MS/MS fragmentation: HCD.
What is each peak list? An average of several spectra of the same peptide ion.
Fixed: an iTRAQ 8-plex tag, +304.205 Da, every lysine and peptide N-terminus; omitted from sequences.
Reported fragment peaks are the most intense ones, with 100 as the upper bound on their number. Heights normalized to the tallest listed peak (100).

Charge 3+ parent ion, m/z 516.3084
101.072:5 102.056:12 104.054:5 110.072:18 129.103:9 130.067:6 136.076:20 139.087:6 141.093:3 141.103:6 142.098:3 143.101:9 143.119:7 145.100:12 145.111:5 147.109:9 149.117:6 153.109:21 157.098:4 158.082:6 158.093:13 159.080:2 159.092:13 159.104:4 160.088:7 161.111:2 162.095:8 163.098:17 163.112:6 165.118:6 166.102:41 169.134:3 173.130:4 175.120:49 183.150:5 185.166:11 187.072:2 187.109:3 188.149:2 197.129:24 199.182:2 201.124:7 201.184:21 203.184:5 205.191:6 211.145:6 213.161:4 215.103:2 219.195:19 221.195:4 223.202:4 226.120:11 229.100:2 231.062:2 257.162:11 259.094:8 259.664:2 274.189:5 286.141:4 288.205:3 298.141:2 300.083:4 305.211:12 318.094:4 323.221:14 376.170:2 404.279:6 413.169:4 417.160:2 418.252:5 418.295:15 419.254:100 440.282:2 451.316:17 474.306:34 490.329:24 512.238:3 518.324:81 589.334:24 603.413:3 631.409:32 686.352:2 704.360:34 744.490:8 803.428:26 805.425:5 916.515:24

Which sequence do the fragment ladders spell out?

The precursor appears at m/z 516.3084 with charge 3+; its neutral mass is 1545.903 Da.

y ions, from the C-terminus, starting at water plus a proton (19.018):
y1 175.120: +156.102 = R
y2 274.189: +99.069 = V
y4 474.306: +200.117 = a gap, perhaps L/I + S, or T + V
y5 589.334: +115.028 = D
y6 704.360: +115.026 = D
y7 803.428: +99.068 = V
y8 916.515: +113.087 = L/I
Gap between the last y ion and the whole peptide (MH+): 630.40 = a gap, not read here

The b ions, taken from the N-terminus, build up from a proton (1.007):
b1 419.254: +418.247 = N with the terminal +304.21
b2 518.324: +99.070 = V
b3 631.409: +113.085 = L/I
b4 744.490: +113.081 = L/I

Together the steps give NVLLVDD[200.117 Da]VR, with each open stretch written as its mass. Read L as L or I.

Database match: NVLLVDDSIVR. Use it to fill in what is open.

Gap 200.117 -> SI (200.116)
The whole peptide comes to 1545.903 Da, against 1545.903 measured.

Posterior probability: 99%
Matched peaks:
  175.12 y1
  274.19 y2
  474.31 y4
  589.33 y5
  704.36 y6
  803.43 y7
  916.52 y8
  419.25 b1
  518.32 b2
  631.41 b3
  744.49 b4
  158.09 y1-NH3
  257.16 y2-NH3
  686.35 y6-H2O
  490.33 a2
  603.41 a3
  173.13 SI-CO internal
  185.17 VL-CO internal
  187.11 VD-CO internal
  201.12 SI internal
  213.16 VL internal
  215.10 VD internal
  231.06 DD internal
  300.08 DDS-H2O internal
  318.09 DDS internal
  417.16 VDDS internal
  305.21 tag ion